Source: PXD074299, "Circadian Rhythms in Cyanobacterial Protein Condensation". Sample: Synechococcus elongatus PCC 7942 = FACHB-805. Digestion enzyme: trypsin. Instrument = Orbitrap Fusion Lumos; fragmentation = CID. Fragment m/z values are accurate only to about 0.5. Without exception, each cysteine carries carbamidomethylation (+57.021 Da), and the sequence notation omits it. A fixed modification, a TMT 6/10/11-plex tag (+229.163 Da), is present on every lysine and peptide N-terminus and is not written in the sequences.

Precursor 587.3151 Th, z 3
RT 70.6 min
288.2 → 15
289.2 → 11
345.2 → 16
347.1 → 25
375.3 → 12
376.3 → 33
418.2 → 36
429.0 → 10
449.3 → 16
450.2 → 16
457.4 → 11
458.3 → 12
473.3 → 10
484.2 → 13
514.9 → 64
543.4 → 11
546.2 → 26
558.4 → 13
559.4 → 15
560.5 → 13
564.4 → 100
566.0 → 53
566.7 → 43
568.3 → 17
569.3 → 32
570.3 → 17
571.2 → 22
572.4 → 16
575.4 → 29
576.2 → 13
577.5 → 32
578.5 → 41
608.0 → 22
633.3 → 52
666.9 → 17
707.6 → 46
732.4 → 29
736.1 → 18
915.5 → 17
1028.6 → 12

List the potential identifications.
1. QVQWSGIVSQAGDR, 99%

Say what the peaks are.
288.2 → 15 n/a
289.2 → 11 n/a
345.2 → 16 n/a
347.1 → 25 y3
375.3 → 12 n/a
376.3 → 33 n/a
418.2 → 36 y4
429.0 → 10 n/a
449.3 → 16 n/a
450.2 → 16 n/a
457.4 → 11 b2
458.3 → 12 n/a
473.3 → 10 n/a
484.2 → 13 n/a
514.9 → 64 b7^2
543.4 → 11 n/a
546.2 → 26 y5
558.4 → 13 n/a
559.4 → 15 n/a
560.5 → 13 n/a
564.4 → 100 b8^2
566.0 → 53 n/a
566.7 → 43 n/a
568.3 → 17 b3-17
569.3 → 32 n/a
570.3 → 17 n/a
571.2 → 22 n/a
572.4 → 16 n/a
575.4 → 29 n/a
576.2 → 13 n/a
577.5 → 32 n/a
578.5 → 41 n/a
608.0 → 22 b9^2
633.3 → 52 y6
666.9 → 17 n/a
707.6 → 46 b11^2
732.4 → 29 y7
736.1 → 18 b12^2
915.5 → 17 b6
1028.6 → 12 b7

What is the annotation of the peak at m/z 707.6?
That's b11^2 at m/z 707.6, in other words the first 11 residues (QVQWSGIVSQA), charge 2+.

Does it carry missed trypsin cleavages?
No, none.

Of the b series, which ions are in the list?
b2, b6, b7, b8, b9, b11 and b12.